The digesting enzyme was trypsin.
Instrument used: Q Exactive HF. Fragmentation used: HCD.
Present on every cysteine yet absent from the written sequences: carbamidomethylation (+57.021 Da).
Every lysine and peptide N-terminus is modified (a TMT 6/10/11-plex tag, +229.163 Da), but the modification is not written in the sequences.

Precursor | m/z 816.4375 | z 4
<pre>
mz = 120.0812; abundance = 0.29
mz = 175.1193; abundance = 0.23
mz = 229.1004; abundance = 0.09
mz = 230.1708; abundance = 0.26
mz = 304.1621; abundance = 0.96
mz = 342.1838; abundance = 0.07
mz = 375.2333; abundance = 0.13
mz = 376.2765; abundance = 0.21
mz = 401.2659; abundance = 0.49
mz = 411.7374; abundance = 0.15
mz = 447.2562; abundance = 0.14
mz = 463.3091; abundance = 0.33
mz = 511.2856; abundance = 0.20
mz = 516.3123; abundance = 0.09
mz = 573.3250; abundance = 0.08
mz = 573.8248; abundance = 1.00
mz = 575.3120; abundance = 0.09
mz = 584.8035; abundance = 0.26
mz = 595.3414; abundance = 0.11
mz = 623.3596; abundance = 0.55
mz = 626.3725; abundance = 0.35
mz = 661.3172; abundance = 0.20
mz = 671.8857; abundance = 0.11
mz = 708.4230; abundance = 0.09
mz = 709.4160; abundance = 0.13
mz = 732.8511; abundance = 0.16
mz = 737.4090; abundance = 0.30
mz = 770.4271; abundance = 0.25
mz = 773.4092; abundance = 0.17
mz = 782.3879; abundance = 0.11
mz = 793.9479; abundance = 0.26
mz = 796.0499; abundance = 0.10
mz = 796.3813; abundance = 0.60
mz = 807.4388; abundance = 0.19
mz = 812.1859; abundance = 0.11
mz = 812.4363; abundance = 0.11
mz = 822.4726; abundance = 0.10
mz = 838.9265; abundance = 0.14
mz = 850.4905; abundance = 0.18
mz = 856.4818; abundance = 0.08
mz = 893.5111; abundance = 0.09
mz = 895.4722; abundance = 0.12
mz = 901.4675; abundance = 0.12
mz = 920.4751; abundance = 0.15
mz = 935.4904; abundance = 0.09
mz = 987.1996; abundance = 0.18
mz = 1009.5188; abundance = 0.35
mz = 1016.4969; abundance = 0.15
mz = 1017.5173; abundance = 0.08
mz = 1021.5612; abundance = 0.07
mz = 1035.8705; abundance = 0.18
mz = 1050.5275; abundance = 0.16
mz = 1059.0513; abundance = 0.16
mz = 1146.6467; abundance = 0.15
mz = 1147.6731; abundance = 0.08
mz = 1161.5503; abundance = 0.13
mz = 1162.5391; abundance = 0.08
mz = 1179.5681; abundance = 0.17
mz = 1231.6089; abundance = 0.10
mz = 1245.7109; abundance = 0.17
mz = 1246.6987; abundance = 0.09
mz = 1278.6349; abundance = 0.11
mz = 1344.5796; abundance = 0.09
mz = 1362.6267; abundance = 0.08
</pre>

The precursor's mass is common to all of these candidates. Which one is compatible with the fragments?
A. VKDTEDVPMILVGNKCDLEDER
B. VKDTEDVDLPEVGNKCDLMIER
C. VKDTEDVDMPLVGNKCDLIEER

A, VKDTEDVPMILVGNKCDLEDER.

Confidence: 99%
Matched peaks: 175.1193 y1, 229.1004 internal-PM, 230.1708 intact tag, 304.1621 y2, 342.1838 internal-PMI, 401.2659 b3^2, 516.3123 b5^2, 573.8248 b6^2, 623.3596 b7^2, 661.3172 y5, 671.8857 b8^2, 732.8511 y10^2, 737.4090 b9^2, 782.3879 y11^2, 793.9479 b10^2, 812.1859 parent-NH3^4, 812.4363 parent-NH3^4 13C, 838.9265 y12^2, 850.4905 b11^2, 895.4722 y13^2, 987.1996 b20^3, 1009.5188 y15^2, 1059.0513 y16^2, 1146.6467 b6, 1231.6089 y19^2, 1245.7109 b7